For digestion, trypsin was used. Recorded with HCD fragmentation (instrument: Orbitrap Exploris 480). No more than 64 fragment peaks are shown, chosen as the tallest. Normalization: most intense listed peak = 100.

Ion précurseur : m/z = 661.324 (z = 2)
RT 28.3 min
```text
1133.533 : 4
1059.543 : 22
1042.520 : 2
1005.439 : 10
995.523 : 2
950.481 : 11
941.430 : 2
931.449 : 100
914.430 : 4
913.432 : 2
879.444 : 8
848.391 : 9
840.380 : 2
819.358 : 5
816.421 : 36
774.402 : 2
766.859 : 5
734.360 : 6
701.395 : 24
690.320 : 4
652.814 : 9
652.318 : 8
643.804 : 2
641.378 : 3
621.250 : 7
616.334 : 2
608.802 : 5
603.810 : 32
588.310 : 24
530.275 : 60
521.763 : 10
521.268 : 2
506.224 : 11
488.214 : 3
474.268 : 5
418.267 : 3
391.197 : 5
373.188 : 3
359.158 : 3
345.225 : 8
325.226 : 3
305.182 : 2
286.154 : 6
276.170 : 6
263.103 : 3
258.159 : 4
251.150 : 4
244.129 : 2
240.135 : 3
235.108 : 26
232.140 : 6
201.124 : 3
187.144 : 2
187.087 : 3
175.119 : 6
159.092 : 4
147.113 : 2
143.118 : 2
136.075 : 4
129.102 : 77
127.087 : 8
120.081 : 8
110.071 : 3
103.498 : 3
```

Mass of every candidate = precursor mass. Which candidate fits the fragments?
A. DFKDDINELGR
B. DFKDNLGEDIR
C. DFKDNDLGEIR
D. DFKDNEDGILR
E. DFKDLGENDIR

The peptide is DFKDDINELGR (A). Matched b and y ions by option: 15 for A, 9 for B, 11 for C, 9 for D and 9 for E.

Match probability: 99%
Annotated peaks: {"175.12": "y(1)", "232.14": "y(2)", "345.23": "y(3)", "474.27": "y(4)", "588.31": "y(5)", "701.40": "y(6)", "816.42": "y(7)", "931.45": "y(8)", "1059.54": "y(9)", "530.28": "y(9)^2", "603.81": "y(10)^2", "263.10": "b(2)", "391.20": "b(3)", "506.22": "b(4)", "621.25": "b(5)", "913.43": "y(8)-18", "914.43": "y(8)-17", "1042.52": "y(9)-17", "521.27": "y(9)-18^2", "521.76": "y(9)-17^2", "373.19": "b(3)-18", "488.21": "b(4)-18", "359.16": "b(6)-17^2", "235.11": "a(2)", "652.32": "parent-18^2", "652.81": "parent-17^2", "244.13": "int(KD)", "276.17": "int(FK)", "120.08": "immonium F"}
Looks chimeric with: VWYNGNLKWEANNSER (3+, m/z 660.66): b(2) 286.15, y(6) 690.32, y(7) 819.36, y(8) 1005.44, y(9) 1133.53